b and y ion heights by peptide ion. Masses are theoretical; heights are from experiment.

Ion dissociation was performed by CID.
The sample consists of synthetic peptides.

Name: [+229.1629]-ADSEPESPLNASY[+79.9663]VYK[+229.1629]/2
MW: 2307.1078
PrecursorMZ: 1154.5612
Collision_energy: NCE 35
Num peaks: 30
376.2757 12 y1
416.2343 55 b2
503.2663 12 b3
539.3391 21 y2
632.3089 100 b4
633.8203 28 y8++
638.4075 10 y3
729.3616 3 b5
790.3840 1 y11++
838.9103 2 y12++
858.4042 48 b6
881.4371 7 y4
945.4363 40 b7
946.9476 18 y14++
968.4692 17 y5
1039.5062 20 y6
1042.4890 5 b8
1155.5731 1 b9
1266.6333 14 y8
1269.6160 16 b10
1340.6532 11 b11
1363.6860 42 y9
1427.6852 4 b12
1450.7180 26 y10
1579.7606 14 y11
1670.7148 2 b13
1676.8135 56 y12
1769.7832 5 b14
1892.8881 21 y14
1932.8466 6 b15

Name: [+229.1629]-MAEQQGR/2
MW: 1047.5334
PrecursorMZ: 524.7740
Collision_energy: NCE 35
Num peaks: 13
175.1190 20 y1
232.1404 7 y2
344.6723 4 y6++
360.1990 10 y3
361.2107 33 b1
432.2478 37 b2
488.2576 80 y4
561.2904 100 b3
617.3002 12 y5
688.3373 70 y6
689.3490 60 b4
817.4075 36 b5
874.4290 38 b6

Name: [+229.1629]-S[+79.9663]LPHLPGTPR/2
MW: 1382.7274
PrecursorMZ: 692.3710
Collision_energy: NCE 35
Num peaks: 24
272.1717 24 y2
373.2194 4 y3
389.2219 2 y7++
397.1686 16 b1
429.2278 1 b5++
430.2408 10 y4
477.7542 3 b6++
494.2903 2 y9++
506.2649 5 b7++
510.2526 15 b2
527.2936 100 y5
556.7888 12 b8++
605.3152 5 b9++
607.3054 37 b3
640.3777 17 y6
744.3643 10 b4
777.4366 29 y7
857.4484 55 b5
874.4894 61 y8
954.5012 5 b6
987.5734 25 y9
1011.5226 3 b7
1112.5703 9 b8
1209.6230 7 b9

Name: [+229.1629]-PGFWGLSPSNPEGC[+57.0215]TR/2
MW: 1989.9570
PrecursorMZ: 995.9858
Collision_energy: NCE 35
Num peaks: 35
384.2444 13 b2
436.1973 6 y3
460.6982 4 y8++
493.2188 43 y4
509.2245 2 y9++
531.3129 39 b3
552.7405 2 y10++
609.2826 2 y11++
622.2614 4 y5
637.7933 1 y12++
717.3922 39 b4
719.3141 45 y6
730.8330 2 y13++
774.4136 61 b5
804.3672 3 y14++
832.8779 3 y15++
833.3571 11 y7
887.4977 69 b6
920.3890 12 y8
974.5297 100 b7
1017.4418 64 y9
1071.5825 2 b8
1104.4739 59 y10
1158.6145 12 b9
1217.5579 18 y11
1272.6575 51 b10
1274.5793 85 y12
1369.7102 2 b11
1460.6587 42 y13
1498.7528 31 b12
1555.7743 2 b13
1607.7271 7 y14
1664.7485 6 y15
1715.8049 2 b14
1816.8525 9 b15

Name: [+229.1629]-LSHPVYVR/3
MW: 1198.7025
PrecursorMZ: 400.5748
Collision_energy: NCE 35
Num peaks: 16
175.1190 7 y1
274.1874 2 y2
284.1762 10 b3++
317.1896 100 y5++
332.7026 3 b4++
343.2543 4 b1
382.2368 13 b5++
385.7190 6 y6++
429.2350 2 y7++
430.2863 10 b2
437.2507 41 y3
463.7685 3 b6++
513.3027 4 b7++
536.3191 11 y4
567.3452 54 b3
633.3719 20 y5

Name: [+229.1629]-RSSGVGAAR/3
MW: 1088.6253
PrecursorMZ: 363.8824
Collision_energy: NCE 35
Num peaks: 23
159.1002 3 y3++
175.1190 31 y1
187.6110 4 y4++
193.6393 18 b1++
237.1553 10 b2++
246.1561 17 y2
265.6559 3 y6++
280.6713 7 b3++
309.1719 14 y7++
317.1932 12 y3
352.6879 21 y8++
358.7163 4 b5++
374.2146 100 y4
386.2713 4 b1
387.2270 24 b6++
422.7455 78 b7++
458.2641 78 b8++
473.2831 17 y5
530.3045 12 y6
617.3568 12 b4
704.3686 5 y8
773.4467 2 b6
844.4838 3 b7

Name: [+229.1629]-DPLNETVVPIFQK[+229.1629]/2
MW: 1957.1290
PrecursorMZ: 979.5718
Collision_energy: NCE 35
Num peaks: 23
345.1971 17 b1
376.2757 6 y1
442.2499 1 b2
504.3343 6 y2
555.3340 4 b3
651.4027 14 y3
669.3769 8 b4
798.4195 12 b5
807.4769 3 y12++
861.5396 100 y5
899.4672 15 b6
960.6080 30 y6
998.5356 25 b7
1059.6764 9 y7
1097.6040 51 b8
1160.7241 13 y8
1194.6567 1 b9
1289.7666 5 y9
1307.7408 5 b10
1403.8096 5 y10
1454.8092 1 b11
1582.8678 2 b12
1613.9464 18 y12

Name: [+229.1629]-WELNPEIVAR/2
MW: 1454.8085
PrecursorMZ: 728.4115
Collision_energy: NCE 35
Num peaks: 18
342.7056 6 y6++
345.2245 5 y3
416.2495 21 b1
456.2691 48 y8++
458.3085 56 y4
545.2921 68 b2
587.3511 5 y5
658.3762 35 b3
684.4039 55 y6
772.4191 100 b4
798.4468 32 y7
869.4719 8 b5
911.5309 73 y8
998.5145 76 b6
1040.5735 61 y9
1111.5985 31 b7
1210.6670 19 b8
1281.7041 29 b9

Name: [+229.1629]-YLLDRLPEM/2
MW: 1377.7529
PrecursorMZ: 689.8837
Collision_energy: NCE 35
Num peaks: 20
279.1009 3 y2
376.1537 19 y3
393.2336 26 b1
437.2286 1 y7++
445.7685 54 b5++
489.2377 6 y4
493.7706 6 y8++
502.3105 14 b6++
506.3176 24 b2
550.8369 15 b7++
615.3582 100 b8++
619.4017 19 b3
645.3389 74 y5
734.4286 70 b4
760.3658 10 y6
873.4499 40 y7
890.5297 8 b5
986.5339 63 y8
1003.6138 8 b6
1100.6665 2 b7

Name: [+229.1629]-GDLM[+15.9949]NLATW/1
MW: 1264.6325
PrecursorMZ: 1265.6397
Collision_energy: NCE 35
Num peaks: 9
402.2186 18 b2
515.3027 13 b3
662.3381 10 b4
776.3810 24 b5
864.4284 1 y7
889.4651 65 b6
960.5022 100 b7
979.4553 19 y8
1061.5498 96 b8

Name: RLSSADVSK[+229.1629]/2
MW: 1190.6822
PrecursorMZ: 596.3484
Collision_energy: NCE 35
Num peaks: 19
270.1924 4 b2
357.2245 3 b3
365.1981 1 b7++
374.7238 6 y5++
376.2757 15 y1
418.2398 2 y6++
444.2565 4 b4
463.3078 18 y2
515.2936 5 b5
518.2978 9 y8++
562.3762 98 y3
630.3206 100 b6
677.4031 7 y4
729.3890 7 b7
748.4402 3 y5
816.4210 5 b8
835.4723 6 y6
922.5043 7 y7
1035.5884 35 y8

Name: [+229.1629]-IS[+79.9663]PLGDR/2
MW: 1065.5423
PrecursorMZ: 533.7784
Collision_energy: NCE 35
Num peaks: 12
175.1190 24 y1
230.6293 9 y4++
290.1459 3 y2
343.2543 6 b1
347.1674 12 y3
460.2514 3 y4
510.2526 24 b2
557.3042 100 y5
720.3895 11 b4
724.3026 4 y6
777.4109 4 b5
892.4379 20 b6

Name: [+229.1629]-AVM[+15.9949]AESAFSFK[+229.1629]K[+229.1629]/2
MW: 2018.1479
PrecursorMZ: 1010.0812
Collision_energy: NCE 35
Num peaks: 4
733.5336 50 y2
967.6341 100 y4
1114.7025 50 y5
1272.7716 100 y7